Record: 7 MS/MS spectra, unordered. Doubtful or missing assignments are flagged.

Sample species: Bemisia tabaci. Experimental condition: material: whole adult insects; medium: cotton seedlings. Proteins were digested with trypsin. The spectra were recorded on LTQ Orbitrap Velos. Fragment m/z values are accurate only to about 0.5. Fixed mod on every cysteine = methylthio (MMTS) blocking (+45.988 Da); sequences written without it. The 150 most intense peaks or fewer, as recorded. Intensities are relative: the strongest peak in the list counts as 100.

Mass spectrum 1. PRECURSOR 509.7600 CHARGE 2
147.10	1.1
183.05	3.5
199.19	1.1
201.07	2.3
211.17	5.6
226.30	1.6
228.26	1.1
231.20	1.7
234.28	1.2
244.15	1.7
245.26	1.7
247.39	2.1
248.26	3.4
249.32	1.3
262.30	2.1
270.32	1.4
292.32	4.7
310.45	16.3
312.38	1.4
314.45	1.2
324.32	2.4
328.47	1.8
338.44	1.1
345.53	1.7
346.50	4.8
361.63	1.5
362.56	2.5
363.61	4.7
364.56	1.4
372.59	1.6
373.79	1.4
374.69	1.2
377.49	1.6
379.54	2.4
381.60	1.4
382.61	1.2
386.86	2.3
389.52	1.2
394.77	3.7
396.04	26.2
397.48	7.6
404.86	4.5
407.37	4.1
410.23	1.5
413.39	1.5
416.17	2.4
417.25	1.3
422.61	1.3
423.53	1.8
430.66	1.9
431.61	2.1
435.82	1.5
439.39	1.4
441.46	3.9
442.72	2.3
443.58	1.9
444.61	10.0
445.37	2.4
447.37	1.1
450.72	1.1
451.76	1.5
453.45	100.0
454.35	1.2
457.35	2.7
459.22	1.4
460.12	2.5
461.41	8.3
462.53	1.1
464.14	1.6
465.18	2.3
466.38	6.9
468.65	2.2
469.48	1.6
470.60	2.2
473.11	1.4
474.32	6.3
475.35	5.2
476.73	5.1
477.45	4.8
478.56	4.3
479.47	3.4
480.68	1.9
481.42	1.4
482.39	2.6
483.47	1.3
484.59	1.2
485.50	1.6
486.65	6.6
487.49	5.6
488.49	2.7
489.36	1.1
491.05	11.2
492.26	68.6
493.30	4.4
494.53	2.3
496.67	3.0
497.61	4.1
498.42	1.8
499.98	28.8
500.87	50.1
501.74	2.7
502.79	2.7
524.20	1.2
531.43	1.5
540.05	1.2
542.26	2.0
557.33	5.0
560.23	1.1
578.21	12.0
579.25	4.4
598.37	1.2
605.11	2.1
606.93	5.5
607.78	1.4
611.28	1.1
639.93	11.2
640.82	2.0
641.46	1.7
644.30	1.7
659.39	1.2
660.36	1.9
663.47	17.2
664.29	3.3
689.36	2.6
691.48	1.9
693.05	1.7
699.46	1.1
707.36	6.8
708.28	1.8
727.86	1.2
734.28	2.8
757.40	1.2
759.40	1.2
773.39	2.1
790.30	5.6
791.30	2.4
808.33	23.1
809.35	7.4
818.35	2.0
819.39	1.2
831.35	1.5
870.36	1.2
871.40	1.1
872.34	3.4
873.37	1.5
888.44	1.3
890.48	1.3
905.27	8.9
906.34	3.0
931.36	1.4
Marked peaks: a2 183.05; b2 211.17; y8++ 453.45; parent-H2O++ 500.87; b5 542.26; y5 578.21; y5 M+1 579.25; y6-H2O 689.36; y6 707.36; y6 M+1 708.28; y7-H2O 790.30; y7 808.33; y7 M+1 809.35; b8 872.34; b8 M+1 873.37; y8 905.27; y8 M+1 906.34
Plausible peptides:
#1 LPTETSQDK: more likely than not

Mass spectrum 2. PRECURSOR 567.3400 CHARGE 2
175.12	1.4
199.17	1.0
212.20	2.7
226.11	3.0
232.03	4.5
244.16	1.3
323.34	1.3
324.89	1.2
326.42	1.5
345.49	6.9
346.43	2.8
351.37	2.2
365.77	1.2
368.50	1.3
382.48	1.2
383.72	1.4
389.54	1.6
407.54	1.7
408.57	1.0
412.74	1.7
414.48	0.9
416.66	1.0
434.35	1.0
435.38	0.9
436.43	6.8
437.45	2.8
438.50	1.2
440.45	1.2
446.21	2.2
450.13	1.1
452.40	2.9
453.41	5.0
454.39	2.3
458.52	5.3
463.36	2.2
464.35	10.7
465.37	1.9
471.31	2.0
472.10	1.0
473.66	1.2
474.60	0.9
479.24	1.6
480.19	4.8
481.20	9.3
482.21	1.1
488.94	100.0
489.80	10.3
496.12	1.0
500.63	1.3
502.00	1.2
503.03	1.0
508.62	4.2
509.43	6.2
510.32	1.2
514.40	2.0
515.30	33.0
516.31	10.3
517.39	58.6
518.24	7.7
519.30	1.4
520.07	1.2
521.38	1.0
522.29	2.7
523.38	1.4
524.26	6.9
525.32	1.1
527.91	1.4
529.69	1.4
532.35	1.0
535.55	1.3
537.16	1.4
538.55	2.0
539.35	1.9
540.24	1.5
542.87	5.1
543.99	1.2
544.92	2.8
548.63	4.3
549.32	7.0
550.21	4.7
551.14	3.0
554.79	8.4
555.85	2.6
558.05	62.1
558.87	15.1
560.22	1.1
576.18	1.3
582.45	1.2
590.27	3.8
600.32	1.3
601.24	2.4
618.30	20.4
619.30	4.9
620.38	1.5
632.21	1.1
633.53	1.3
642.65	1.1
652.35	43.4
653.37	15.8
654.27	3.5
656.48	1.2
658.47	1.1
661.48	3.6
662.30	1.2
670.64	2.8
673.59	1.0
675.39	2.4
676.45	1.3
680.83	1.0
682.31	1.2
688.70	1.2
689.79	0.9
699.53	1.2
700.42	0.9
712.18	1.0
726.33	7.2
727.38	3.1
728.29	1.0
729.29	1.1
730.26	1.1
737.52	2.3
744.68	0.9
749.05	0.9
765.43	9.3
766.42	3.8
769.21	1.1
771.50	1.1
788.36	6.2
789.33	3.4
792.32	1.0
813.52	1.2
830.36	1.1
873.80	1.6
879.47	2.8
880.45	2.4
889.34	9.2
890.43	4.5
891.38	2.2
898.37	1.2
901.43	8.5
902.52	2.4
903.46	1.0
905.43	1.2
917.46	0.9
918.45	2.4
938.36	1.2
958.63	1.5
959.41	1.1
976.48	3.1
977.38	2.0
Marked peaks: no ion series assigned
Plausible peptides: no peptide assigned

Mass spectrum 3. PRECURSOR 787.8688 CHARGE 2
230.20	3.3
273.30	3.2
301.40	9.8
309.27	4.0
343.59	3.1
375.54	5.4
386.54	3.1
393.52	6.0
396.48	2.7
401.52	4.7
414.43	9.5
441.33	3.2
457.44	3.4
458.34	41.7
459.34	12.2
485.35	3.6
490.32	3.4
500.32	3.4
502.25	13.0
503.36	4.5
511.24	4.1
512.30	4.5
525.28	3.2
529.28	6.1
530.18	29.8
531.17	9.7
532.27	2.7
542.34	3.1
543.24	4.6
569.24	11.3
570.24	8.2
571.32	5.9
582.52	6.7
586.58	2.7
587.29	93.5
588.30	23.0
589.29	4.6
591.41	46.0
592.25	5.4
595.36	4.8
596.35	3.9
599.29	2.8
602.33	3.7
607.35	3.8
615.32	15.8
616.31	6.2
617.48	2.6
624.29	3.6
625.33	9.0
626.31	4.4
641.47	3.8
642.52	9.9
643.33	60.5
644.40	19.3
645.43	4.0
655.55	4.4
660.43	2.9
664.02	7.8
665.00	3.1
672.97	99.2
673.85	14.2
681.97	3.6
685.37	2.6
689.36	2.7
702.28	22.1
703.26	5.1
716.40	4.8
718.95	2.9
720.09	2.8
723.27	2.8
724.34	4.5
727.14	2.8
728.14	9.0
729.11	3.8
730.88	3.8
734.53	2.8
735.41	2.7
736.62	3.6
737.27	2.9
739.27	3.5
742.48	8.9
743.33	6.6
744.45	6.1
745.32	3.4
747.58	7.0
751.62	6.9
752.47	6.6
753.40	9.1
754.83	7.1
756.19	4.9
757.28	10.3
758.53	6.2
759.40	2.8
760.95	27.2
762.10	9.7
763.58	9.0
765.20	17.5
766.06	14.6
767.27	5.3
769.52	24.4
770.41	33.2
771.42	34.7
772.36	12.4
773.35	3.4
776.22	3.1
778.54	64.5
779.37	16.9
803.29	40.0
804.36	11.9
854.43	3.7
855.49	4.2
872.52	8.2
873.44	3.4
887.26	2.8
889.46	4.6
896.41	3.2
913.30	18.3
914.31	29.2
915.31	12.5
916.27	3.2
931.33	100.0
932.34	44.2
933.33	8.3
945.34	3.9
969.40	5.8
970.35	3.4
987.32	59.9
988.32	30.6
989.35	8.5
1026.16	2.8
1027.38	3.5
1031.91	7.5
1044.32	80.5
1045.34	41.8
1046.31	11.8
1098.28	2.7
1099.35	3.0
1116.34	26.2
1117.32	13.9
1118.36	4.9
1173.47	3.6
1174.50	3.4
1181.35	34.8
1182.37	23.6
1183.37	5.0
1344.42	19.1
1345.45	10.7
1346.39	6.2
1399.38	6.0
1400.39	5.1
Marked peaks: b2 230.20; y4 458.34; y4 M+1 459.34; a4 502.25; b4-H2O 512.30; b4 530.18; b4 M+1 531.17; y5-H2O 569.24; y5 587.29; y5 M+1 588.30; y10++ 591.41; a5 615.32; b5-H2O 625.33; b5 643.33; b5 M+1 644.40; y11++ 672.97; y6 702.28; y6 M+1 703.26; b6-H2O 753.40; b6 771.42; b6 M+1 772.36; parent-H2O++ 778.54; y7 803.29; y7 M+1 804.36; b7-H2O 854.43; b7 872.52; b7 M+1 873.44; y8-H2O 913.30; y8-NH3 914.31; y8-NH3 M+1 915.31; y8 931.33; y8 M+1 932.34; b8-H2O 969.40; b8 987.32; b8 M+1 988.32; y9-NH3 1027.38; y9 1044.32; y9 M+1 1045.34; b9-NH3 1099.35; b9 1116.34; b9 M+1 1117.32; b10 1173.47; y10 1181.35; y10 M+1 1182.37; y11 1344.42; y11 M+1 1345.45
Plausible peptides:
#1 TQYHIQTDEGPER with an M+1 precursor: highly likely
Molecular formula: C66H100N20O25

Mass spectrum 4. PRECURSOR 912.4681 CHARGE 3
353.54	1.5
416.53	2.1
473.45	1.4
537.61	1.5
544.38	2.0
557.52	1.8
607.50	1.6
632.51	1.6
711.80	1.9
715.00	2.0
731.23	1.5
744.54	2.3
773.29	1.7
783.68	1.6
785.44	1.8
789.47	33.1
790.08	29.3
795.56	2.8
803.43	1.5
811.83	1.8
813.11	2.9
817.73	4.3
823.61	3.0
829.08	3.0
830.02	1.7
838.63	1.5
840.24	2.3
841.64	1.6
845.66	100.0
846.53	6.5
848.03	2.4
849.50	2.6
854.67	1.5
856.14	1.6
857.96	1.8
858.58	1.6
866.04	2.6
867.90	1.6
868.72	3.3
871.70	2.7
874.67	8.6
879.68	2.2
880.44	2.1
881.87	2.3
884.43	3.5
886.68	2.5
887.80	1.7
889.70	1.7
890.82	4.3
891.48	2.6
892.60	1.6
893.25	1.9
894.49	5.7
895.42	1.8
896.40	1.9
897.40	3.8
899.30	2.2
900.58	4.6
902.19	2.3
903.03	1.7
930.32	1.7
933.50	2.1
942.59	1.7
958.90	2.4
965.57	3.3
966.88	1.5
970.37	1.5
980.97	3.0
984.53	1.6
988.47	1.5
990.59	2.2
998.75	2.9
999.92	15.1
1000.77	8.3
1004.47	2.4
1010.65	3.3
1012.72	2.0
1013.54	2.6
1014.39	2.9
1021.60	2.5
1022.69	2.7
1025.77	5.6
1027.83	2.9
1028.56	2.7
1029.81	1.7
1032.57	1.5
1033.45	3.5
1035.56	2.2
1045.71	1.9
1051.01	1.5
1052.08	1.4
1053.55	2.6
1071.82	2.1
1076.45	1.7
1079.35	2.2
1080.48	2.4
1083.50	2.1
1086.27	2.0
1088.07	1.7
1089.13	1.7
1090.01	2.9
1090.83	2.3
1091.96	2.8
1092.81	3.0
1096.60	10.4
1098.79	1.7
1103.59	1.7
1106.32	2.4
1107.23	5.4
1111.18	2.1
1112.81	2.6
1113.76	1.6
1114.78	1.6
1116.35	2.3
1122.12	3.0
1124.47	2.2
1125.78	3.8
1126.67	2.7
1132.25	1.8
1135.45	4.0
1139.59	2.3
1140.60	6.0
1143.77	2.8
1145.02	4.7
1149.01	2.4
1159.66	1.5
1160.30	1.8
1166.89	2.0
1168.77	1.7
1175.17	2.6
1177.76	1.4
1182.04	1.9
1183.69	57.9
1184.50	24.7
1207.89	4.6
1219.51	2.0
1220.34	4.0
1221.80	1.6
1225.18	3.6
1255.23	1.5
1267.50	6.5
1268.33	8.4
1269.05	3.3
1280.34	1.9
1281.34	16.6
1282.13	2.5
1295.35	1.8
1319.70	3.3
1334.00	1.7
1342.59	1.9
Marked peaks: y4 544.38; b14++ 790.08; b19++ 1096.60; b22++ 1281.34
Plausible peptides:
#1 YCVQLSQIQAQISALEEQLQQIR: less likely

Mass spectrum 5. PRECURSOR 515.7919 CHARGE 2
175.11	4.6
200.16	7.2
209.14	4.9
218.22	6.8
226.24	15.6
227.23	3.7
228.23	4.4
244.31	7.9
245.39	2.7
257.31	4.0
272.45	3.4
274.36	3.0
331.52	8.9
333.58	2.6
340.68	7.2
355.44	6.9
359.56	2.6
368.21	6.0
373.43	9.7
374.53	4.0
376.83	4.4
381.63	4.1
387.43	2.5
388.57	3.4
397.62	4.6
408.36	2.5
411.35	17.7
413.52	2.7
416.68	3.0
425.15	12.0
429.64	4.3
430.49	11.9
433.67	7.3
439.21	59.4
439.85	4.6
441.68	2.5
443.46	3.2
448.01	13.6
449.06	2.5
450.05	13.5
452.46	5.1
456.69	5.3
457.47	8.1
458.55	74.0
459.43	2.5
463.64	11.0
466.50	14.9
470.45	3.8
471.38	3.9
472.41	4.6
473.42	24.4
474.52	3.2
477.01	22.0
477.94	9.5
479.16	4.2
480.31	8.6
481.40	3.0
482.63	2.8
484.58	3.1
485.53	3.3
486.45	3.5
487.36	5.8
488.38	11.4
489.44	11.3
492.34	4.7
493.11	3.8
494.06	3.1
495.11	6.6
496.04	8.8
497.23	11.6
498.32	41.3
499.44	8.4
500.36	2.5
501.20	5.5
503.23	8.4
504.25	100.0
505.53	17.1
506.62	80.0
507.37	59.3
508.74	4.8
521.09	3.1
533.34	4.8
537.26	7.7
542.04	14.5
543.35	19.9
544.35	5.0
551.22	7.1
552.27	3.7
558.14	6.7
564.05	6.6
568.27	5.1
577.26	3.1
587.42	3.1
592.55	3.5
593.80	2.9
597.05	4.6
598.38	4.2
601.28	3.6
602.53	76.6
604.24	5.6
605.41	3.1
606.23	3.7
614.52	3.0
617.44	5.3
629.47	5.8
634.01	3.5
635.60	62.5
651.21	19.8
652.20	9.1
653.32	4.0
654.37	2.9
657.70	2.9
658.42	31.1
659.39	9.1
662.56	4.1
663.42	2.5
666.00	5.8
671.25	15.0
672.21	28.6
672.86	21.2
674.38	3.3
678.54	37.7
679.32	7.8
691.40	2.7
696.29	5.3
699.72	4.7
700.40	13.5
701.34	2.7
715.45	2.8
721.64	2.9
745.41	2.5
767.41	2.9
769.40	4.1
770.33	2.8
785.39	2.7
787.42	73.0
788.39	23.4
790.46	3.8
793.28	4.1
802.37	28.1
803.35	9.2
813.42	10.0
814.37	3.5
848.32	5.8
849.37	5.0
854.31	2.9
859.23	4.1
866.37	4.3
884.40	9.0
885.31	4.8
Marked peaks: y2 218.22; y4 430.49; y8++ 458.55; parent-H2O++ 506.62; y5 543.35; y5 M+1 544.35; b5 601.28; y6 658.42; y6 M+1 659.39; b6 700.40; b6 M+1 701.34; y7 787.42; y7 M+1 788.39; b7 813.42; b7 M+1 814.37; b8 884.40; b8 M+1 885.31
Plausible peptides:
#1 DKEDIVIAK: almost certain
Molecular formula: C45H79N11O16

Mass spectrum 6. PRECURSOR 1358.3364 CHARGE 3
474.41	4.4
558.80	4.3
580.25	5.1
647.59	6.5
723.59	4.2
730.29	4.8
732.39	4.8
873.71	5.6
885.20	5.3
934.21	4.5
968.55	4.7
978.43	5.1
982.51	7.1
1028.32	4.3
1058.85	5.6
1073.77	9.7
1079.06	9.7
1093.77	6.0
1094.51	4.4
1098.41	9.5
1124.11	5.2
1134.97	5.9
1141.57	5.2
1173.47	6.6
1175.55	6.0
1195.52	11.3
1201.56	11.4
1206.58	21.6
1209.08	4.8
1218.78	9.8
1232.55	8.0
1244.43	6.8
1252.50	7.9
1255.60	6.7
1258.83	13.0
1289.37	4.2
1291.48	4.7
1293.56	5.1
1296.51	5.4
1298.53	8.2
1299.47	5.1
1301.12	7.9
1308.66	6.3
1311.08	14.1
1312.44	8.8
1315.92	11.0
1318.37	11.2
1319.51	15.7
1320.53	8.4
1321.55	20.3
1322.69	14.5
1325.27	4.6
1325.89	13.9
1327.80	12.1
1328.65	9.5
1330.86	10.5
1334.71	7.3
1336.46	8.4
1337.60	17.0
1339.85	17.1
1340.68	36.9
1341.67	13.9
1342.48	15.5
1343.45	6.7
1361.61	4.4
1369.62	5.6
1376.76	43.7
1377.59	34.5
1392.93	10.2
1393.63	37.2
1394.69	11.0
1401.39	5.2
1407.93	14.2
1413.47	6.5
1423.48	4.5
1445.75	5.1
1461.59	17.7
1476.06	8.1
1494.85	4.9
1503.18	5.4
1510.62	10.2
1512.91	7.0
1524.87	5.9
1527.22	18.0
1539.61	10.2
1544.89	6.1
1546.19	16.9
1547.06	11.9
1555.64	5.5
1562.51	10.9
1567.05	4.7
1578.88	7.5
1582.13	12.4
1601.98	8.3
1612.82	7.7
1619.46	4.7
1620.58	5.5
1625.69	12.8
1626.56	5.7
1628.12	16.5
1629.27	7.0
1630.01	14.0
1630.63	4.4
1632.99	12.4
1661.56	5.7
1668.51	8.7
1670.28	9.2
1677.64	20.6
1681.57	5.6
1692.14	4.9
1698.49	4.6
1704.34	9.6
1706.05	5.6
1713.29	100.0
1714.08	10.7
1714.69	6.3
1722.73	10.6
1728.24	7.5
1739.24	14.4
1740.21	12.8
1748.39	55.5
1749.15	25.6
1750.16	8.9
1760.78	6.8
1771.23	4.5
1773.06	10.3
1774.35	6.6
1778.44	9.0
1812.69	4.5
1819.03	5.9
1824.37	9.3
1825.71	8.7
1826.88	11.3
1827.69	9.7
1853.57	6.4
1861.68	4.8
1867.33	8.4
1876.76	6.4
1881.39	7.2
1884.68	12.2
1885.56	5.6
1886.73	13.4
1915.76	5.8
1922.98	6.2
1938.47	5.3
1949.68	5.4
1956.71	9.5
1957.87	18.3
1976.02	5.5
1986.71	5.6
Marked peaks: no ion series assigned
Plausible peptides: not identified

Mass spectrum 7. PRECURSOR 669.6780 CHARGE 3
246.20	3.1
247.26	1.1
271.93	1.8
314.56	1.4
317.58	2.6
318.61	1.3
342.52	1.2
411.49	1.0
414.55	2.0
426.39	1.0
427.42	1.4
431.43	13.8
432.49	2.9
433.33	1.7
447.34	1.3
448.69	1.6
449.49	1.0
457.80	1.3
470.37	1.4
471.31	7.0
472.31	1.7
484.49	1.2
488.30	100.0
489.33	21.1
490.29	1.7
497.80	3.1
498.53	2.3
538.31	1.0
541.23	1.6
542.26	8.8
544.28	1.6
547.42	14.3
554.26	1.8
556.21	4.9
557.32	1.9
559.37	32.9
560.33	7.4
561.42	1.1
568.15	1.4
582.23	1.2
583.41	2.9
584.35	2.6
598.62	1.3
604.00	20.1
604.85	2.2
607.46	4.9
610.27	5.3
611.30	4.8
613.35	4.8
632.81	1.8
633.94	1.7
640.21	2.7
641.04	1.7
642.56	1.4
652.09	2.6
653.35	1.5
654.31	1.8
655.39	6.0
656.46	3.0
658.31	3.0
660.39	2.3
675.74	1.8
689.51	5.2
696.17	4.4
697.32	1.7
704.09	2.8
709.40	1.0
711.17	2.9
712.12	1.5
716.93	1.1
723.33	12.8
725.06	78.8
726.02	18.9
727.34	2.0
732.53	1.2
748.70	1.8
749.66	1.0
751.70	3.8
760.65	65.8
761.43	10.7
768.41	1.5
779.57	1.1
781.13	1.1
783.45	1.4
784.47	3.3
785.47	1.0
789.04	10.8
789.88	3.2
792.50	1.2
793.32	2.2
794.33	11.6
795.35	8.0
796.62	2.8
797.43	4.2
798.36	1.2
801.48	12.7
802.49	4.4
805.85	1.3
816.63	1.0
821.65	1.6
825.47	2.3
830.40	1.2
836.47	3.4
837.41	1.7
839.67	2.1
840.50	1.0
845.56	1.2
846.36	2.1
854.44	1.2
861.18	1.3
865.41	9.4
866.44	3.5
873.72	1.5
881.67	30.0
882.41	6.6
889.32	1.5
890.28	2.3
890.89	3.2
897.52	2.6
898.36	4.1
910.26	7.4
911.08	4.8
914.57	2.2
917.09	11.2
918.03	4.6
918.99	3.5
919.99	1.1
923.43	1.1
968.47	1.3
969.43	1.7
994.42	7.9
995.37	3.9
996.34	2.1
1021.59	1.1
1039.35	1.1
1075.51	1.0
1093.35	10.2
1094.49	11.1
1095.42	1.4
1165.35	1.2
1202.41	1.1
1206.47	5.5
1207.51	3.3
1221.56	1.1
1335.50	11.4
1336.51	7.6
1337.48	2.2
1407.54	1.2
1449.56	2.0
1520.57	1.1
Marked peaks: no ion series assigned
Plausible peptides: no peptide assigned